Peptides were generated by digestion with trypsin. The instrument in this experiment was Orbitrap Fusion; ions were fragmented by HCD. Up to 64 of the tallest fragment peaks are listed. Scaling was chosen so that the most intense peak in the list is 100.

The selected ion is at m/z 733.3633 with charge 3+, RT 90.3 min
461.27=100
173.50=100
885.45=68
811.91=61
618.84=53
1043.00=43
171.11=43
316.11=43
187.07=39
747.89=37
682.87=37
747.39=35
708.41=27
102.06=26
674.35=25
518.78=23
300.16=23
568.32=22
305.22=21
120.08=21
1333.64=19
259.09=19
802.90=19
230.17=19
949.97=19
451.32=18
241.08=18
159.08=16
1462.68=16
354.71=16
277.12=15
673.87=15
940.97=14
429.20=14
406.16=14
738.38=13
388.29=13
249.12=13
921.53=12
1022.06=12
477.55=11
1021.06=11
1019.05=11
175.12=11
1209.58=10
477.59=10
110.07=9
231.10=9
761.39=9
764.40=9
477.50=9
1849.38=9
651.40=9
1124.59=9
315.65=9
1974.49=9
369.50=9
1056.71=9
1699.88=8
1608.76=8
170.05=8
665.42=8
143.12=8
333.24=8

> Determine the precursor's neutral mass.
2197.068 Da [(m/z − 1.00728) × 3].

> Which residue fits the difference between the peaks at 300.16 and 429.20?
A difference of 129.04 is observed; it matches glutamate (E), residue mass 129.04.

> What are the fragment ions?
451.32 = y1+; 708.41 = y3+; 354.71 = y3++; 921.53 = y5+; 461.27 = y5++; 518.78 = y6++; 568.32 = y7++; 618.84 = y8++; 682.87 = y9++; 747.39 = y10++; 811.91 = y11++; 885.45 = y12++; 949.97 = y13++; 1043.00 = y15++; 171.11 = b2+; 300.16 = b3+; 429.20 = b4+; 673.87 = y9-H2O++; 674.35 = y9-NH3++; 738.38 = y10-H2O++; 802.90 = y11-H2O++; 940.97 = y13-H2O++; 143.12 = a2+; 159.08 = int GE-CO; 187.07 = int GE; 231.10 = int EE-CO; 241.08 = int EE-H2O; 249.12 = int EF-CO; 259.09 = int EE; 277.12 = int EF; 316.11 = int GEE; 406.16 = int EEF; 102.06 = immonium E; 120.08 = immonium F; 305.22 = intact tag; 747.89 = y10++ isotope

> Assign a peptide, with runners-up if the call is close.
IGEEFEEQTVDGRPC(+57.02)K(+304.21) (prob. 0.99)